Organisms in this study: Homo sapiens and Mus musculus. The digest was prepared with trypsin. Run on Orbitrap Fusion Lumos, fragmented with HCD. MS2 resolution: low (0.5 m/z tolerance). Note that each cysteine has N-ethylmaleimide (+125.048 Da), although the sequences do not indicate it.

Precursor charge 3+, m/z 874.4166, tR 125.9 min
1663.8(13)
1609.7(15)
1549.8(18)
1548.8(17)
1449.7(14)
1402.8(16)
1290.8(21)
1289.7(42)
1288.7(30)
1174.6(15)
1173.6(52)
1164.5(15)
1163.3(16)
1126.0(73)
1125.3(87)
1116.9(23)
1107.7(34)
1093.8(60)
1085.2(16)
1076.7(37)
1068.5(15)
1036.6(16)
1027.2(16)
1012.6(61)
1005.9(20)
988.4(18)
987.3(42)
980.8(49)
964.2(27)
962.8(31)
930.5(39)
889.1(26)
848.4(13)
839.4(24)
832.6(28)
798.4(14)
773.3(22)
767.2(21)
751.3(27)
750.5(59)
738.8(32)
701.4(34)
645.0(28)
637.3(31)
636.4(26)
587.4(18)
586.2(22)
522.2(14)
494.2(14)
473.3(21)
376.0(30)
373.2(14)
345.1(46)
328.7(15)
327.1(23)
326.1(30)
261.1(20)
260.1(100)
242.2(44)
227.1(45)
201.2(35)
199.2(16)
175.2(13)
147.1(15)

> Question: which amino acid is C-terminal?
Arginine [R].

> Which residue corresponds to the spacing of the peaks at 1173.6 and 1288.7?
The spacing comes out at 115.1. That corresponds to aspartate (D), residue mass 115.0.

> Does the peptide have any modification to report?
Yes; oxidation on M8.

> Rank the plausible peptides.
GSDIPEVM(ox)LDFIDWLTHQEFGR
Confidence: 99%
Alternatives: none

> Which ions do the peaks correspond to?
y1: 175.2
b3-H2O: 242.2
b3: 260.1
b4: 373.2
y8++: 494.2
y5: 636.4
y10++: 645.0
y11++: 701.4
y18+++: 750.5
y6: 773.3
y13++: 832.6
y14++: 889.1
y15++: 962.8
y8: 987.3
y8 13C: 988.4
y17++: 1076.7
y18++: 1125.3
y9: 1173.6
y9 13C: 1174.6
y10: 1288.7
y12: 1548.8
y12 13C: 1549.8
y13: 1663.8

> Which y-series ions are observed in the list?
y1, y5, y6, y8, y9, y10, y11, y12, y13, y14, y15, y17 and y18.